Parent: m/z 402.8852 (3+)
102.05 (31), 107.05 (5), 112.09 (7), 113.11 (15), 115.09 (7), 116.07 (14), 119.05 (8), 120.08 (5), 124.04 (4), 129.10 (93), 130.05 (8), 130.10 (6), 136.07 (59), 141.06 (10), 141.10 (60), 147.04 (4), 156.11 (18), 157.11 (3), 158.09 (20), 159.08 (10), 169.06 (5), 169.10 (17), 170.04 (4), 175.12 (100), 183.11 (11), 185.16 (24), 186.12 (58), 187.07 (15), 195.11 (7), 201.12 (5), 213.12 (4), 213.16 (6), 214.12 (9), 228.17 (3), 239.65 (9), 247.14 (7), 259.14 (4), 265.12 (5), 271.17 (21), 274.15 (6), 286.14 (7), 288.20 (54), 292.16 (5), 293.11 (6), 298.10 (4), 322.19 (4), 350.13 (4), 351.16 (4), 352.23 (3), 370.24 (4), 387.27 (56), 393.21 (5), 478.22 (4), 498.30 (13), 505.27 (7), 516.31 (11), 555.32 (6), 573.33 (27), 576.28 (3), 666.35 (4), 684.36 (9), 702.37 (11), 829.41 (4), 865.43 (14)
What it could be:
  [Carbamidomethyl]-GVKYEGEVIR (more likely than not)
Labelled peaks:
102.05 31 imm E
107.05 5 none
112.09 7 imm R-NH3
113.11 15 none
115.09 7 none
116.07 14 none
119.05 8 none
120.08 5 none
124.04 4 none
129.10 93 none
130.05 8 none
130.10 6 none
136.07 59 imm Y
141.06 10 none
141.10 60 none
147.04 4 none
156.11 18 none
157.11 3 y1-H2O
158.09 20 y1-NH3
159.08 10 internal-EG-CO
169.06 5 internal-EG-H2O
169.10 17 none
170.04 4 none
175.12 100 y1
183.11 11 none
185.16 24 internal-VI-CO
186.12 58 a2
187.07 15 internal-EG
195.11 7 none
201.12 5 none
213.12 4 none
213.16 6 internal-VI
214.12 9 b2
228.17 3 internal-VK
239.65 9 none
247.14 7 none
259.14 4 none
265.12 5 internal-YE-CO
271.17 21 y2-NH3
274.15 6 none
286.14 7 internal-GEV
288.20 54 y2
292.16 5 internal-KY
293.11 6 internal-YE
298.10 4 none
322.19 4 none
350.13 4 internal-YEG
351.16 4 none
352.23 3 none
370.24 4 y3-NH3
387.27 56 y3
393.21 5 none
478.22 4 internal-KYEG
498.30 13 y4-H2O
505.27 7 b4
516.31 11 y4
555.32 6 y5-H2O
573.33 27 y5
576.28 3 none
666.35 4 none
684.36 9 y6-H2O
702.37 11 y6
829.41 4 none
865.43 14 y7

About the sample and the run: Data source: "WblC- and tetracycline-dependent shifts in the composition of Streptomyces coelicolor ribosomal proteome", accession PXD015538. Biological source: Streptomyces coelicolor A3(2). The study tests whether the antibiotic-responsive transcription factor WblC (WhiB7) changes the protein composition of ribosomes during tetracycline stress in Streptomyces coelicolor. 70S ribosome fractions from untreated wild type, tetracycline-treated wild type and tetracycline-treated ΔwblC cells were compared by label-free quantitative proteomics. Experimental condition: strain: A3(2); material: 70S ribosome fraction; genotype: wild type; treatment: untreated. Cleavage enzyme: trypsin. Precursors were fragmented using HCD; instrument: Q Exactive.